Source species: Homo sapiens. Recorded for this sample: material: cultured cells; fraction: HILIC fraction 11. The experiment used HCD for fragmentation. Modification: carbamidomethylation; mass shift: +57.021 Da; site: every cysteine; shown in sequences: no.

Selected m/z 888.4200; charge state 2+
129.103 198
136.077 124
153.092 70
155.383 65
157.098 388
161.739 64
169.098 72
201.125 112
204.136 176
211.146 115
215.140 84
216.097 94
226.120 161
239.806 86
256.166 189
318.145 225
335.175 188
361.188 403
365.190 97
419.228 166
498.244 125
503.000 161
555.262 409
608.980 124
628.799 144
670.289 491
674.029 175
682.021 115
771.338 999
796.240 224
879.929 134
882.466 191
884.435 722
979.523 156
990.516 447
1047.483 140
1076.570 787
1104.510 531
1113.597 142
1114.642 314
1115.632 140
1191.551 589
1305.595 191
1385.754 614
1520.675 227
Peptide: GVVTNNSGYITN[+0.9840]GYMGK - 99%
Formula: C76H118N20O27S | Error: +3.3 ppm | Share of listed intensity explained: 55% | Order not fixed by the main ion series: G1-V2, T4-N5, G16-K17
Marked peaks:
129.103 198 a(2)
136.077 124 immonium Y
153.092 70 n/a
155.383 65 n/a
157.098 388 b(2)
161.739 64 n/a
169.098 72 n/a
201.125 112 int(VT)
204.136 176 y(2)
211.146 115 n/a
215.140 84 int(IT)
216.097 94 int(TN)
226.120 161 n/a
239.806 86 n/a
256.166 189 b(3)
318.145 225 y(3)-NH3
335.175 188 y(3)
361.188 403 n/a
365.190 97 n/a
419.228 166 n/a
498.244 125 y(4)
503.000 161 n/a
555.262 409 y(5)
608.980 124 n/a
628.799 144 n/a
670.289 491 y(6)
674.029 175 n/a
682.021 115 n/a
771.338 999 y(7)
796.240 224 n/a
879.929 134 n/a
882.466 191 n/a
884.435 722 y(8)
979.523 156 n/a
990.516 447 n/a
1047.483 140 y(9)
1076.570 787 n/a
1104.510 531 y(10)
1113.597 142 n/a
1114.642 314 n/a
1115.632 140 n/a
1191.551 589 y(11)
1305.595 191 y(12)
1385.754 614 n/a
1520.675 227 y(14)